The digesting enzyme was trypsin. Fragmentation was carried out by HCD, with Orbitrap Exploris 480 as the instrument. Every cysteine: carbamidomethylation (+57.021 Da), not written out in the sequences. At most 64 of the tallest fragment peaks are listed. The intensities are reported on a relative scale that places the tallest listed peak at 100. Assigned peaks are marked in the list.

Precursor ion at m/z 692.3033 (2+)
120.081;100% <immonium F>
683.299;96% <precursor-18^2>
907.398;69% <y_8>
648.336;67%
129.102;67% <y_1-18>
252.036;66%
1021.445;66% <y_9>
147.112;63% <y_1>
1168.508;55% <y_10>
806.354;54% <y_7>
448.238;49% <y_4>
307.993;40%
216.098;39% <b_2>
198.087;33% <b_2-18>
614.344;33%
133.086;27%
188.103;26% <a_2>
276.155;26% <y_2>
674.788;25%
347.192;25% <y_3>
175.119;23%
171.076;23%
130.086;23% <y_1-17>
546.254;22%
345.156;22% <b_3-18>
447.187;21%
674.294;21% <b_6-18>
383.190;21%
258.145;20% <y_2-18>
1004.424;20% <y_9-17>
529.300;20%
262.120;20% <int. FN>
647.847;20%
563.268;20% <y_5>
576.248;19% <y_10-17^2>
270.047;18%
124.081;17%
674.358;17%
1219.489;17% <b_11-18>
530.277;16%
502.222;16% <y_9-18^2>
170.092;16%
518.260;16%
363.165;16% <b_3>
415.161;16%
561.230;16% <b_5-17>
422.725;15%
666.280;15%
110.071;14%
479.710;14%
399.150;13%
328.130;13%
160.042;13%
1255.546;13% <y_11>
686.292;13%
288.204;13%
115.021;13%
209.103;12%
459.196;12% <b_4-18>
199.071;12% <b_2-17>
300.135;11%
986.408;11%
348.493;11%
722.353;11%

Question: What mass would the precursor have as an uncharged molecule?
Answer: 1382.592 Da [(m/z − 1.00728) × 2].

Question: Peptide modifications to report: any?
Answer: None.

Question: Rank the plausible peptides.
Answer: QSFNTNEDTAEK [99%]

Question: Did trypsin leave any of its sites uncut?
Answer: Missed cleavages: none.

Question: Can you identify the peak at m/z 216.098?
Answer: The ion observed at m/z 216.098 is b_2. It represents the first 2 residues (QS), charge 1+.

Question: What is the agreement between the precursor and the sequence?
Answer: Calculated m/z 692.3048 implies an error of -2.1 ppm.